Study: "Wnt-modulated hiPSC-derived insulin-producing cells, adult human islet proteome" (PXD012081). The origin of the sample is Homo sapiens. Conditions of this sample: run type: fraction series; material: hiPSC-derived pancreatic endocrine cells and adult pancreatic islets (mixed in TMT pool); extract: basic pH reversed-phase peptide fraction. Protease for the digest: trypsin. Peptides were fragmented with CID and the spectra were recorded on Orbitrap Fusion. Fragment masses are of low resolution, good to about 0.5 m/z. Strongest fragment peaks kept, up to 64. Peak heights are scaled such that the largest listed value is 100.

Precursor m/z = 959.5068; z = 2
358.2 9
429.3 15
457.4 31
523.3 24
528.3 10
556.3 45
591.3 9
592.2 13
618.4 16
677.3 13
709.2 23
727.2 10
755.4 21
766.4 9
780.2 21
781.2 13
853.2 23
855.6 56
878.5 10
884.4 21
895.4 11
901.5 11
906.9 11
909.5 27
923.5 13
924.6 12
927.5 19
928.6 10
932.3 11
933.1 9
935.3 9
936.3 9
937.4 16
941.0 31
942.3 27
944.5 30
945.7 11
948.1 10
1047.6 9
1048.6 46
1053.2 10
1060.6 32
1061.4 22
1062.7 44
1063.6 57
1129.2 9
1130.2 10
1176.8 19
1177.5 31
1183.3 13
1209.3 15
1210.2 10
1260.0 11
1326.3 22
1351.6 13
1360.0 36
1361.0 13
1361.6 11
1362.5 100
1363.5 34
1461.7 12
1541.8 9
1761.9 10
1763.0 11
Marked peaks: 429.3 a(3); 457.4 b(3); 528.3 a(4); 556.3 b(4); 709.2 y(5); 766.4 b(6) or y(6); 853.2 y(7); 935.3 y(8)-NH3; 1047.6 b(9)-H2O; 1351.6 b(12)-H2O; 1362.5 y(12); 1363.5 y(12) isotope; 1461.7 y(13)
Sequence: (+229.16)-GGLVPLAEVSGC(+57.02)C(+57.02)TLR (90%)
Modifications: a TMT 6/10/11-plex tag on the N-terminus, carbamidomethylation on C12 and carbamidomethylation on C13 | Mass error: -1.3 ppm | Backbone bonds with an ion: 4 of 15 | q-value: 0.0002 | Source protein: Sphingosine kinase 2 (SPHK2, Q9NRA0) | Organism: Homo sapiens